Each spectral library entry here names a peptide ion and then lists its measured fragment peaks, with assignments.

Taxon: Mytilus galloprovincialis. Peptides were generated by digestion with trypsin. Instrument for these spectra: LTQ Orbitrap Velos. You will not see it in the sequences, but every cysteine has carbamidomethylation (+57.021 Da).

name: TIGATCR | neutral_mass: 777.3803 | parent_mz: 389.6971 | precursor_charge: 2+
#Peak m/z;Abund;label
101.071;3;GA-CO internal
120.081;42;
129.066;5;GA internal
129.102;4;
133.043;3;immonium C(cam)
142.123;7;
143.118;3;
147.113;3;
154.061;4;
158.092;12;y1-NH3
165.102;3;
167.082;5;
175.119;25;y1
187.144;100;a2
191.118;50;
195.077;5;
212.103;9;GAT-H2O internal
213.087;3;
215.139;13;b2
219.113;9;
227.102;5;
230.113;3;GAT internal
240.098;6;
241.082;4;
269.124;4;
271.638;8;
280.643;4;
286.151;6;
303.177;15;
318.123;6;y2-NH3
345.664;4;
354.177;7;
432.220;19;
436.198;3;y3
507.234;4;y4
542.268;4;
543.252;13;
560.278;60;
564.256;94;y5
707.346;4;
Reliability: 0.95

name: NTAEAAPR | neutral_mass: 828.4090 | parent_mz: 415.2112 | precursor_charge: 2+
#Peak m/z;Abund;label
129.066;7;
140.082;9;
143.082;19;AA internal
145.098;10;TA-CO internal
153.066;6;
155.082;21;TA-H2O internal
158.093;15;y1-NH3
170.093;6;
171.077;27;
173.093;41;TA internal
175.120;33;y1
181.061;10;
183.077;16;AE-H2O internal
188.104;51;a2
191.046;6;
198.088;21;b2-H2O
199.072;18;b2-NH3
201.088;43;AE internal
209.056;11;
210.088;6;
212.140;10;
216.098;58;b2
230.150;6;
241.130;10;
242.114;9;
255.146;86;y2-NH3
269.125;12;b3-H2O
270.109;6;b3-NH3
272.125;17;AEA internal
272.172;35;y2
287.136;6;b3
312.120;5;
326.183;10;y3-NH3
343.210;29;y3
383.697;20;
406.207;15;prec-H2O²⁺
525.279;13;y5-H2O
543.290;81;y5
614.328;100;y6
725.360;19;
Reliability: 0.99

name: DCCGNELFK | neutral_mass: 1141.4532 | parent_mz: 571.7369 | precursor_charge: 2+
#Peak m/z;Abund;label
120.081;19;immonium F
129.103;24;y1-H2O
130.087;22;y1-NH3
133.043;34;immonium C(cam)
133.061;90;
147.113;55;y1
159.077;57;
172.072;36;
175.120;18;
178.065;21;
185.056;20;
197.129;16;
213.034;16;
218.060;24;
226.083;17;
234.055;18;
242.013;17;
244.094;21;
248.071;40;a2
259.039;33;
276.066;69;b2
284.088;22;
294.182;99;y2
301.115;53;GNE internal
315.076;17;
332.104;48;CGN internal
345.087;27;
407.266;33;y3
414.200;19;GNEL internal
444.119;18;
461.146;49;CGNE internal
529.210;19;
536.309;15;y4
546.237;15;
624.715;54;
626.710;31;
642.726;44;
644.723;29;
707.374;93;y6
867.406;100;y7
Reliability: 0.99

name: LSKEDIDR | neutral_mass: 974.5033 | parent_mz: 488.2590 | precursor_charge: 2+
#Peak m/z;Abund;label
129.103;45;
147.113;4;
158.056;4;
158.092;12;y1-NH3
171.113;5;
173.129;27;a2
175.119;70;y1
181.061;4;
198.124;8;SK-H2O internal
199.072;4;
199.108;4;
201.124;28;b2
216.135;33;SK internal
227.066;4;ED-H2O internal
229.118;6;DI internal
240.135;6;
245.077;7;ED internal
260.197;8;
271.177;4;
273.119;14;y2-NH3
286.140;4;
290.146;9;y2
345.177;6;SKE internal
379.688;18;y6-NH3²⁺
388.201;49;y6²⁺
403.230;36;y3
422.712;10;y7-H2O²⁺
431.717;62;y7²⁺
436.708;4;
458.262;5;b4
479.255;7;prec-H2O²⁺
518.257;42;y4
620.339;4;
629.290;11;y5-H2O
647.300;100;y5
775.395;35;y6
806.402;9;
844.415;4;y7-H2O
862.427;38;y7
877.439;4;
Reliability: 0.99

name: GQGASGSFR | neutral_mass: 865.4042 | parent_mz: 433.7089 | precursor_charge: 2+
#Peak m/z;Abund;label
120.081;7;immonium F
129.066;5;GA internal
129.102;3;
141.066;6;AS-H2O internal
145.060;3;SG internal
152.034;10;
158.092;9;a2
159.076;2;AS internal
169.060;32;b2-NH3
175.119;13;y1
186.087;35;b2
190.097;5;
191.045;3;
198.087;4;
207.112;8;
212.103;3;
214.082;2;
221.128;4;
226.082;7;b3-NH3
243.108;13;b3
269.124;7;
286.150;2;
297.118;4;b4-NH3
305.160;5;y2-NH3
322.187;3;y2
387.680;3;
396.192;5;y8-H2O²⁺
407.677;19;
409.219;5;y3
416.190;16;
425.193;3;prec-NH3²⁺
466.239;21;y4
504.789;2;
530.328;3;
553.271;41;y5
619.315;5;
624.308;14;y6
663.319;3;y7-H2O
664.307;3;y7-NH3
681.330;100;y7
Reliability: 0.99

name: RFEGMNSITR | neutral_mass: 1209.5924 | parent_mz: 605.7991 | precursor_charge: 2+
#Peak m/z;Abund;label
120.080;12;immonium F
136.075;23;
147.112;12;
157.107;10;y1-H2O
158.091;22;y1-NH3
173.126;11;
175.117;54;y1
187.142;10;
199.106;11;
217.132;22;
235.142;20;
244.143;17;
245.127;9;
249.120;11;
251.133;11;
259.154;100;
287.148;15;b2-NH3
364.218;28;
388.195;13;
416.189;13;b3-NH3
433.215;15;b3
477.300;25;
490.236;10;b4
540.216;13;
597.287;50;prec-NH3²⁺
621.276;11;b5
623.699;27;
624.706;48;
641.711;79;
659.719;12;
669.324;16;
696.650;14;
735.319;10;b6
778.389;13;
794.355;11;a7
822.345;15;b7
827.394;18;
907.433;14;
949.493;12;
1054.488;14;y9
Reliability: 0.99